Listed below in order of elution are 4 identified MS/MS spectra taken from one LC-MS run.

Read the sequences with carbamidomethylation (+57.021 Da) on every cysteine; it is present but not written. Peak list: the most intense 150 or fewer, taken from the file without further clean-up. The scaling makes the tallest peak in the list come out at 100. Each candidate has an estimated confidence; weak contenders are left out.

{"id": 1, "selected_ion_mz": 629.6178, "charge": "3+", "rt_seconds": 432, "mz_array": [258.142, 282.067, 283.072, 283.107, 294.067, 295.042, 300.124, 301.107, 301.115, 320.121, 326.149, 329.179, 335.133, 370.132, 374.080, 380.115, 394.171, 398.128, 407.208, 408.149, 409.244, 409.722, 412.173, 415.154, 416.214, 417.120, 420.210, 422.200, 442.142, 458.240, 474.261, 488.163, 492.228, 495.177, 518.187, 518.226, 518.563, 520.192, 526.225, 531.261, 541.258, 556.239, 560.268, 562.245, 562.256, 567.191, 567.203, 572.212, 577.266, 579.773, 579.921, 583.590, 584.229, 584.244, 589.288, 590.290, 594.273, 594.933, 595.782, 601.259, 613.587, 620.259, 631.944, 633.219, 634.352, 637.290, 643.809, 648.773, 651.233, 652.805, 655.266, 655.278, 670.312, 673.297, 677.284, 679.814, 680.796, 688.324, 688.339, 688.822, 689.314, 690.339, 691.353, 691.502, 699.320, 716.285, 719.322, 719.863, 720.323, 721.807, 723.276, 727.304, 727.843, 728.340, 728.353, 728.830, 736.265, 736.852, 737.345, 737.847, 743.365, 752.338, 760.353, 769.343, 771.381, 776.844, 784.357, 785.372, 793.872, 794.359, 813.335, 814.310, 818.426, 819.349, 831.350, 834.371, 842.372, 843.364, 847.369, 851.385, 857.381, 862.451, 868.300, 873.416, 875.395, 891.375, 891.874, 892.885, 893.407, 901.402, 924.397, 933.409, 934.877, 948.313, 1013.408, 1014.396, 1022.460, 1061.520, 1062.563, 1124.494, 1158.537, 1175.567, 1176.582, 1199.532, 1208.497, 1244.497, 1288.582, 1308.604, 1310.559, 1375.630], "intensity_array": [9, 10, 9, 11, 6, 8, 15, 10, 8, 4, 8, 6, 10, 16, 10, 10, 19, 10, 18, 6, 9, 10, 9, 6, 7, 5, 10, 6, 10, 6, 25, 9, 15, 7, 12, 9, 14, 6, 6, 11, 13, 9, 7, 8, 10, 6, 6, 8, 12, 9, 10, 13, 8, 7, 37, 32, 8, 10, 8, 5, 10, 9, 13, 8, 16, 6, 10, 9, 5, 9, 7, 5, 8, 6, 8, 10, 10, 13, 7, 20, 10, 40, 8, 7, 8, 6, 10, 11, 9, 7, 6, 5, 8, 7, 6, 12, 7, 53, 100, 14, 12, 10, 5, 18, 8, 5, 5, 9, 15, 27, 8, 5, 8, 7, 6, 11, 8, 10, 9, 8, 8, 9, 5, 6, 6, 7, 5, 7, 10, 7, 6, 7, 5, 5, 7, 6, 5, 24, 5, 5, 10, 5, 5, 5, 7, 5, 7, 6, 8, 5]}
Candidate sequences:
  DANNPAENGDAKTDQAQK (0.99)
Fragment matches: 258.142 y2-NH3, 283.107 b3-H2O, 301.115 b3, 329.179 y3-NH3, 398.128 b4-NH3, 409.722 y7^2, 415.154 b4, 416.214 internal DAKT, 474.261 y4, 495.177 b5-NH3, 531.261 y10^2, 579.773 y11-NH3^2, 584.229 internal PAENGD, 589.288 y5, 643.809 y12-H2O^2, 652.805 y12^2, 679.814 y13-NH3^2, 688.324 y13^2, 688.822 y13^2+i, 690.339 y6, 727.843 y14-H2O^2, 728.340 y14-H2O^2+i, 736.852 y14^2, 793.872 y15^2, 818.426 y7, 842.372 y16-NH3^2, 1061.520 y10, 1158.537 y11-NH3, 1175.567 y11, 1375.630 y13

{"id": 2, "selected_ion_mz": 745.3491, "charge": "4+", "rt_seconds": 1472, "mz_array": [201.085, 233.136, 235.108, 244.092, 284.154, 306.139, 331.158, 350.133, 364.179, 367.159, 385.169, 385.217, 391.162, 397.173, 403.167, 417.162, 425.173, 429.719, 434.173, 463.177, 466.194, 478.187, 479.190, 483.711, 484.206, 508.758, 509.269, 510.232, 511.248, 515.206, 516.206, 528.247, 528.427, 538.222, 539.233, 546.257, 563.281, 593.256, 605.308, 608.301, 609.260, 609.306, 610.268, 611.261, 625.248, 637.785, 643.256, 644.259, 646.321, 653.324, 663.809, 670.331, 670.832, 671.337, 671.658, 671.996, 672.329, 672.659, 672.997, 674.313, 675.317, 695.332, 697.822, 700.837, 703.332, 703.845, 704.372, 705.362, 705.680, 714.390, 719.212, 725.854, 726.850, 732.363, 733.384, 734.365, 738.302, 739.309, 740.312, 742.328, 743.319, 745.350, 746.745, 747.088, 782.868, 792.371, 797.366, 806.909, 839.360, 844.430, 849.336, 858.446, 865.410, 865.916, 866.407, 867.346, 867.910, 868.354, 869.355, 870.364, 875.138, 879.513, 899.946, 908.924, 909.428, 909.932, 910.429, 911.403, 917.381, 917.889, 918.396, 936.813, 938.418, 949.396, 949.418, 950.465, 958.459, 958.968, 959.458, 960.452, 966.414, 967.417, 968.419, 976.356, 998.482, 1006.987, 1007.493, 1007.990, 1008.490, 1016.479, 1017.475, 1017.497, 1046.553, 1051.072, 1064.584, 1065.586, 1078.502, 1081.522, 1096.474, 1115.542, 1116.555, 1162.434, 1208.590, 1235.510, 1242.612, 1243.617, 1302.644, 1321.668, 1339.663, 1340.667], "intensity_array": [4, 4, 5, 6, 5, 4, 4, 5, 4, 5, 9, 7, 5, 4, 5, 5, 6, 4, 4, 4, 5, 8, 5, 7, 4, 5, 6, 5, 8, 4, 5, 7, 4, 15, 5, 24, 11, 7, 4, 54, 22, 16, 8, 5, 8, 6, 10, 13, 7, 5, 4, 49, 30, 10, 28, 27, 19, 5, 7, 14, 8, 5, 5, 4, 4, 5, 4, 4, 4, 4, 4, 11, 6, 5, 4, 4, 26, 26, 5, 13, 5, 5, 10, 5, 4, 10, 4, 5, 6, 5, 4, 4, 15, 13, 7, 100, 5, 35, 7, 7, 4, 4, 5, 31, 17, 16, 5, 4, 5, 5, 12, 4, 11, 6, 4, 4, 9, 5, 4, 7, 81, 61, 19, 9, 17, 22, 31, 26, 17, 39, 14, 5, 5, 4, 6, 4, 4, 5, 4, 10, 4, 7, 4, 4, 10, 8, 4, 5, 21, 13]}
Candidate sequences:
  SHPSEAEEVPVSFDQPPEGTHLPSYNK (0.99)
Fragment matches: 201.085 internal EA, 235.108 internal SF, 244.092 internal DQ, 350.133 internal SFD, 385.169 internal PSEA, 391.162 internal FDQ, 417.162 internal SEAE, 425.173 b8-H2O^2, 429.719 y7^2, 434.173 b8^2, 483.711 b9^2, 508.758 y9^2, 510.232 a5, 511.248 y4, 528.247 y14^3, 538.222 b5, 546.257 internal PVSFD, 608.301 y5, 609.260 b6, 609.306 y5+i, 610.268 b6+i, 643.256 internal PSEAEE, 670.331 y12^2, 670.832 y12^2+i, 671.337 y12^2+2i, 671.658 y18^3, 671.996 y18^3+i, 672.329 y18^3+2i, 672.659 y18^3+3i, 674.313 internal PVSFDQ, 675.317 internal PVSFDQ+i, 725.854 y13-NH3^2, 734.365 y13^2, 738.302 b7, 739.309 b7+i, 740.312 b7+2i, 745.350 parent^4, 782.868 y14-H2O^2, 849.336 b8-H2O, 858.446 y7, 865.410 y15^2, 865.916 y15^2+i, 867.346 b8, 868.354 b8+i, 869.355 b8+2i, 908.924 y16^2, 909.428 y16^2+i, 909.932 y16^2+2i, 910.429 y16^2+3i, 938.418 a9, 958.459 y17^2, 958.968 y17^2+i, 966.414 b9, 967.417 b9+i, 968.419 b9+2i, 998.482 y18-NH3^2, 1006.987 y18^2, 1007.493 y18^2+i, 1007.990 y18^2+2i, 1008.490 y18^2+3i, 1242.612 y11, 1243.617 y11+i, 1321.668 y12-H2O, 1339.663 y12, 1340.667 y12+i

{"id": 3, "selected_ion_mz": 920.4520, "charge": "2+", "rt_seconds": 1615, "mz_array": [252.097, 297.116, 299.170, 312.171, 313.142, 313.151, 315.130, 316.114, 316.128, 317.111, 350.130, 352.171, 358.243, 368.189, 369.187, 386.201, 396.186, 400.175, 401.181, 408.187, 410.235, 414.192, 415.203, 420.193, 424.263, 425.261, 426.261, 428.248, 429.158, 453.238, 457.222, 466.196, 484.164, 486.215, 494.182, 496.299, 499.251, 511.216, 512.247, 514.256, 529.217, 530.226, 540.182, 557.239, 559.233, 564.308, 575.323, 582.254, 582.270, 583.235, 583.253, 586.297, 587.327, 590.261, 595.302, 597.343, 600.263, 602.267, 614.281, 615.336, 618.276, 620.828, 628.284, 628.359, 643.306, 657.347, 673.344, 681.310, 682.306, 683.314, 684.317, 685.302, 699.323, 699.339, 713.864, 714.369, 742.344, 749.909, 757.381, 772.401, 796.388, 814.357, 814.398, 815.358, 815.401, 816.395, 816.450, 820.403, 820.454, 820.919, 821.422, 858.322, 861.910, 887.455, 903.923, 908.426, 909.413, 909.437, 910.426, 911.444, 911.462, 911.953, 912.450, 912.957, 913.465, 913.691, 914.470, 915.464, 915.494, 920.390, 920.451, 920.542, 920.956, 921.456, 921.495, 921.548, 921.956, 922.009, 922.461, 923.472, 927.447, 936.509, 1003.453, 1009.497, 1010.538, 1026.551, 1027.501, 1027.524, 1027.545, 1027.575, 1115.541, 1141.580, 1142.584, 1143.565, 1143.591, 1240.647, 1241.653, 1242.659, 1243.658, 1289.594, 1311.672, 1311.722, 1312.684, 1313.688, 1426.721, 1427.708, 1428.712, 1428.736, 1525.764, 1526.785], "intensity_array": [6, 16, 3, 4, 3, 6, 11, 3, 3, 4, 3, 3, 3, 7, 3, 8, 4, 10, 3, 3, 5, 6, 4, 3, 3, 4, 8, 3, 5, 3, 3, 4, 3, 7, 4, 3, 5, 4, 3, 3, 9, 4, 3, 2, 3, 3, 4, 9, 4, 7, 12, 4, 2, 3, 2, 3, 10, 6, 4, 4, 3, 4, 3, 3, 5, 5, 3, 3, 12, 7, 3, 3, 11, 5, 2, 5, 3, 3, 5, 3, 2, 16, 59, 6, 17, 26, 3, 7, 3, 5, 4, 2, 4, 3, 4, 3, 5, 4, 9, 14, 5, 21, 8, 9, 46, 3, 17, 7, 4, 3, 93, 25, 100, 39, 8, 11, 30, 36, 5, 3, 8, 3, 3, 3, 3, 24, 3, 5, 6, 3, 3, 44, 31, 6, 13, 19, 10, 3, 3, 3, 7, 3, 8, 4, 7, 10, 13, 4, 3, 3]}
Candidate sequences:
  EANVDAVDIVGCTALHR (0.99)
Fragment matches: 297.116 b3-H2O, 315.130 b3, 386.201 a4, 396.186 b4-H2O, 414.192 b4, 425.261 y3, 496.299 y4, 511.216 b5-H2O, 529.217 b5, 582.254 b6-H2O, 583.235 b6-NH3, 597.343 y5, 600.263 b6, 620.828 y11^2, 682.306 b7-NH3, 683.314 b7-NH3+i, 684.317 b7-NH3+2i, 699.339 b7, 713.864 y13^2, 757.381 y6, 796.388 y7-H2O, 814.357 b8, 814.398 y7, 815.358 b8+i, 815.401 y7+i, 820.403 y15^2, 909.437 b9-H2O, 910.426 b9-NH3, 911.444 parent-H2O^2, 911.953 parent-NH3^2, 912.450 parent-NH3^2+i, 912.957 parent-NH3^2+2i, 913.465 y8, 914.470 y8+i, 920.451 parent^2, 920.956 parent^2+i, 921.456 parent^2+2i, 921.956 parent^2+3i, 927.447 b9, 1009.497 b10-NH3, 1026.551 y9, 1141.580 y10, 1142.584 y10+i, 1143.591 y10+2i, 1240.647 y11, 1241.653 y11+i, 1242.659 y11+2i, 1243.658 y11+3i, 1311.672 y12, 1312.684 y12+i, 1313.688 y12+2i, 1426.721 y13, 1525.764 y14

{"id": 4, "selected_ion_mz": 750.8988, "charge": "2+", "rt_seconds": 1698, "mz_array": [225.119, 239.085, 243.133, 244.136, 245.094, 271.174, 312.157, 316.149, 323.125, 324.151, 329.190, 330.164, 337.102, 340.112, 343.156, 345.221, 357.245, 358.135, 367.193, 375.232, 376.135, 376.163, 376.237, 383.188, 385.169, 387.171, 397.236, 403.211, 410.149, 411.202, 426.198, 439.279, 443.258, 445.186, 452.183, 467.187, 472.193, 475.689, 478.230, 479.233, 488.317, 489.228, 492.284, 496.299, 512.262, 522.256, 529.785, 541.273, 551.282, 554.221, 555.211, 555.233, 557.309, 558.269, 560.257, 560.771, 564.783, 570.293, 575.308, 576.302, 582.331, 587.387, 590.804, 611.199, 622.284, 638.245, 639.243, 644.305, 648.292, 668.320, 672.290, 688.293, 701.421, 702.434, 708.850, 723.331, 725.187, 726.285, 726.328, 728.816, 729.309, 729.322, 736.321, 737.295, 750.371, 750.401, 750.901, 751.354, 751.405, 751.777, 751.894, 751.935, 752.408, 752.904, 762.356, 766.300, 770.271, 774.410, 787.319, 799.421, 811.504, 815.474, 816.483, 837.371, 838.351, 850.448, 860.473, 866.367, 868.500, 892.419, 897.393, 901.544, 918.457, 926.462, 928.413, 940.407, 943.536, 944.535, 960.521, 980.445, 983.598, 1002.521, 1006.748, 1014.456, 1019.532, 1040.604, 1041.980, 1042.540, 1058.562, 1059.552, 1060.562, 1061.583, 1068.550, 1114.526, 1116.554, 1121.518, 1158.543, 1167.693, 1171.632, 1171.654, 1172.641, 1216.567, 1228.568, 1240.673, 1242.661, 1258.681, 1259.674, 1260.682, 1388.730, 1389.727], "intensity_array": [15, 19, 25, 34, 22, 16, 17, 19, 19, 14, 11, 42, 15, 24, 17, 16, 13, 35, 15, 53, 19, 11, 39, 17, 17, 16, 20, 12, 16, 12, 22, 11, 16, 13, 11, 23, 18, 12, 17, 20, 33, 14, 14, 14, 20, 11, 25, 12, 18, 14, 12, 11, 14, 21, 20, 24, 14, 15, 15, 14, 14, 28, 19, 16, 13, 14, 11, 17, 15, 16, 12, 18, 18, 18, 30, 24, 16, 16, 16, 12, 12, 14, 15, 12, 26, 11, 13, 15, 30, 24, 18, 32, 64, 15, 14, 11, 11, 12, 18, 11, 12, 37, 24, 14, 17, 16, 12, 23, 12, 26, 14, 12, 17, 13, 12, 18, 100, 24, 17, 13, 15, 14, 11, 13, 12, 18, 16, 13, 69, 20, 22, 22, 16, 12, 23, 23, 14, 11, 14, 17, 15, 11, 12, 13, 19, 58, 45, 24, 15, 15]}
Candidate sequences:
  LESLDQNNVLSIR (0.99)
Fragment matches: 225.119 b2-H2O, 243.133 b2, 271.174 y2-NH3, 312.157 b3-H2O, 316.149 internal SLD, 330.164 b3, 358.135 internal DQN, 375.232 y3, 443.258 b4, 488.317 y4, 529.785 y9^2, 558.269 b5, 587.387 y5, 668.320 b6-H2O, 701.421 y6, 750.901 parent^2, 815.474 y7, 816.483 y7+i, 897.393 b8-NH3, 943.536 y8, 944.535 y8+i, 1058.562 y9, 1171.632 y10, 1172.641 y10+i, 1240.673 y11-H2O, 1258.681 y11, 1259.674 y11+i, 1260.682 y11+2i

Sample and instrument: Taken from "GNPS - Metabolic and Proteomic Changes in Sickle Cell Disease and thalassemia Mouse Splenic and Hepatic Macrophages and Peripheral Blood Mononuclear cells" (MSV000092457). Species of origin: Mus musculus. The study asks how macrophage metabolism and proteome are reprogrammed in two mouse models of beta-globin disorders: Berkeley sickle cell mice (Berk-ss) and beta-thalassemia mice (Hbbth3/+). Both are compared with background C57BL6/J mice. Spleen macrophages, liver macrophages and peripheral blood mononuclear cells were profiled by metabolomics and proteomics. The proteins were cleaved with trypsin. These spectra were measured on timsTOF Pro 2.